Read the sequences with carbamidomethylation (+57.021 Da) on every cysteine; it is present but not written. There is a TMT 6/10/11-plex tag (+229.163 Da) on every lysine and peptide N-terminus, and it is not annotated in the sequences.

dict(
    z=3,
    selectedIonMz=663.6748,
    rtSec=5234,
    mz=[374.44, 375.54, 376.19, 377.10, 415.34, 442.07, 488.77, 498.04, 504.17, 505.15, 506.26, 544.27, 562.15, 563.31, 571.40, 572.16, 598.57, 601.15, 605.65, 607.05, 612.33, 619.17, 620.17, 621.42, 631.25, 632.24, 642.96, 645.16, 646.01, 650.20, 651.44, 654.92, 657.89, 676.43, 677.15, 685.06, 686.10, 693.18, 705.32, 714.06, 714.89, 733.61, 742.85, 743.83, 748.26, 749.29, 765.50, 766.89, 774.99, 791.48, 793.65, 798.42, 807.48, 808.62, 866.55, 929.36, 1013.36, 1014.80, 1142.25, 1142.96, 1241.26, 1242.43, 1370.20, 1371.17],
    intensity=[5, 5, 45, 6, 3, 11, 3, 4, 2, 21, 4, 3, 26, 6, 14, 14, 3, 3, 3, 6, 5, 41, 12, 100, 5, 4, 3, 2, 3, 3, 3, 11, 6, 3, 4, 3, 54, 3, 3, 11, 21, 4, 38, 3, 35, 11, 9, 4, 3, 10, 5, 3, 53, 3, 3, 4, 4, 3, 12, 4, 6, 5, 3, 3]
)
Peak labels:
376.19 y1
505.15 y2
619.17 y4
748.26 y5
488.77 y7(2+)
442.07 b2
1013.36 b6
1142.25 b7
572.16 b7(2+)
621.42 b8(2+)
686.10 b9(2+)
714.06 b10(2+)
742.85 b11(2+)
807.48 b12(2+)
601.15 y4-H2O
562.15 y3 or y8(2+)
377.10 y1 iso1
506.26 y2 iso1
620.17 y4 iso1
749.29 y5 iso1
Top candidate: IVYCTM(ox)EVEGGEK (99%)
Mods: oxidation on M6
Molecular formula: C80[13C]8H143N17[15N]2O28S2
Calculated mass: 1988.0000 Da
Matched intensity: 71%
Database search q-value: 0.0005

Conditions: Species listed for the study: Homo sapiens and Mus musculus. Protease used: trypsin. The peptide ions were fragmented by CID. Fragment tolerance: 0.5 m/z.